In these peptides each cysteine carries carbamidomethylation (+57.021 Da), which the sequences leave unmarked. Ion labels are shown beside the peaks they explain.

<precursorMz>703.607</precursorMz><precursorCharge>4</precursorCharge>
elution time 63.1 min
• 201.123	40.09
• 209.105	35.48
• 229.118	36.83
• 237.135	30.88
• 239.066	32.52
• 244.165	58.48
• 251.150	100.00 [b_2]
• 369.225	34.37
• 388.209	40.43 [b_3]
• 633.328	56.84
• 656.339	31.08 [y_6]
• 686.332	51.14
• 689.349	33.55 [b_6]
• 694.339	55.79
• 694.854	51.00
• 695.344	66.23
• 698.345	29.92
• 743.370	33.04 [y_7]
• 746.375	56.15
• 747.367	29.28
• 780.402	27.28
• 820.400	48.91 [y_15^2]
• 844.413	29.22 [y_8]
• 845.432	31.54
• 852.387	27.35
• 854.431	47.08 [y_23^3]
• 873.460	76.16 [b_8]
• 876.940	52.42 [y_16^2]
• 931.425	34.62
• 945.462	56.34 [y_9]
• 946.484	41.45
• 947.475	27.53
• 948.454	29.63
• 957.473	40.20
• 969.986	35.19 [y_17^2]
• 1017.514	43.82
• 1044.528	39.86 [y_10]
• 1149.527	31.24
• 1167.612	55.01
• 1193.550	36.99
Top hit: LHHVSS[+27.9949]LAWLDEHTLVTTSHDASVK [0.20]; LHHVS[+27.9949]SLAWLDEHTLVTTSHDASVK [0.20]; none of these [0.60]
Localization is not certain.

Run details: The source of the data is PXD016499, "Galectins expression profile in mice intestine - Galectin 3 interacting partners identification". Sample source (organism): Mus musculus. The sample: strain: C57BL/6; material: jejunum enterocytes. Digestion protease: trypsin. Spectra were acquired by HCD fragmentation.